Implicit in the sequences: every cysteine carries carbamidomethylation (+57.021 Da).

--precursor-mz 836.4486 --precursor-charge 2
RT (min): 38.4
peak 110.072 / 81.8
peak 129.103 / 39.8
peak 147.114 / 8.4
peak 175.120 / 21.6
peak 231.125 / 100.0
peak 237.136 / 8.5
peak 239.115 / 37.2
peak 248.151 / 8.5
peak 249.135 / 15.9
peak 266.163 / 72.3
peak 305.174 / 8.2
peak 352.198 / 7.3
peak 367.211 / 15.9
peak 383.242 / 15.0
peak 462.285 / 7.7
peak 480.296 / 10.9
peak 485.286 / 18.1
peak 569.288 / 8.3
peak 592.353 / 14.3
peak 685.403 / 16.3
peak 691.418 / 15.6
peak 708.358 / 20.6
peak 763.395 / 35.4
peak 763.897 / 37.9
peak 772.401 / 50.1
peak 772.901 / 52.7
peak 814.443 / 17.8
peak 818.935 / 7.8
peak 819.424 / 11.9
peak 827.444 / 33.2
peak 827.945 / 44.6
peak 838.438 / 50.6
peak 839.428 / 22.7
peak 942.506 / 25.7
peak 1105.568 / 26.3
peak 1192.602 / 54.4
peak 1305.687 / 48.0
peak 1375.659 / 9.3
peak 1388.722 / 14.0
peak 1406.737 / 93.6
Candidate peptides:
1. KHTLSYQETVGGPVR (firm)
Monoisotopic mass: 1670.8740 Da; Explained intensity: 71%; Backbone bonds with an ion: 10 of 14; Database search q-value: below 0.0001; Organism: Candida albicans; Observed mass: 1670.883 Da
Peak annotations: immonium H = 110.072 | y1+ = 175.120 | internal-HT = 239.115 | b2-H2O+ = 248.151 | b2-NH3+ = 249.135 | b2+ = 266.163 | internal-HTL = 352.198 | b3+ = 367.211 | b4-H2O+ = 462.285 | b4+ = 480.296 | y5+ = 485.286 | y7+ = 685.403 | y14-H2O++ = 763.395 | y14-H2O++ iso1 = 763.897 | y14++ = 772.401 | y14++ iso1 = 772.901 | y8+ = 814.443 | precursor-H2O++ = 827.444 | precursor-H2O++ iso1 = 827.945 | y9+ = 942.506 | y10+ = 1105.568 | y11+ = 1192.602 | y12+ = 1305.687 | y13-H2O+ = 1388.722 | y13+ = 1406.737

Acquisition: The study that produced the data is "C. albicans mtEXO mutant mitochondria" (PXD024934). Sample origin: Candida albicans. Sample details: material: isolated mitochondria; extract: FASP trypsin digest. Proteins were cut into peptides with trypsin. Acquired on LTQ Orbitrap Elite with HCD.